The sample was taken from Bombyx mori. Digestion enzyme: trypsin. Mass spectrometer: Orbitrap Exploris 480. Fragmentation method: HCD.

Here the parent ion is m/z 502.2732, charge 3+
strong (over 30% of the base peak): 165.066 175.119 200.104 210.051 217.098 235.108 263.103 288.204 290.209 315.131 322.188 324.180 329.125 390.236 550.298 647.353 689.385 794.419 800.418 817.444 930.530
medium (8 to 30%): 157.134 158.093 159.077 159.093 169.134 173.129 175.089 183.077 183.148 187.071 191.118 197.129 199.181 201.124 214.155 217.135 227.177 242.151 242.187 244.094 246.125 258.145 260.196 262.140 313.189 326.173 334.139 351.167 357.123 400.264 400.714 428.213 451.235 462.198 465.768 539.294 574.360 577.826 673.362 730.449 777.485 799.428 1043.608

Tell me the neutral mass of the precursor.
1503.798 Da, where the mass equals 3 times (m/z − 1.00728).

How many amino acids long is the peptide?
Length: 13 residues.

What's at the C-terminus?
Lysine, symbol K.

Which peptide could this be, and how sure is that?
FDAQLLQDALKDK
P(correct): 99%
Competing matches: none

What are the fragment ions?
b2 = 263.103; a2 = 235.108; y8 = 930.530; int(DAQ) = 315.131; y6 = 689.385; y7 = 817.444; y7-NH3 = 800.418; y3 = 390.236; y9 = 1043.608; y2 = 262.140; y5 = 574.360; int(DAQL) = 428.213; int(AQL) = 313.189; b4 = 462.198; y7-H2O = 799.428; y10-NH3^2 = 577.826; y8^2 = 465.768; y7-NH3^2 = 400.714; b3 = 334.139

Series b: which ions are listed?
b2, b3 and b4.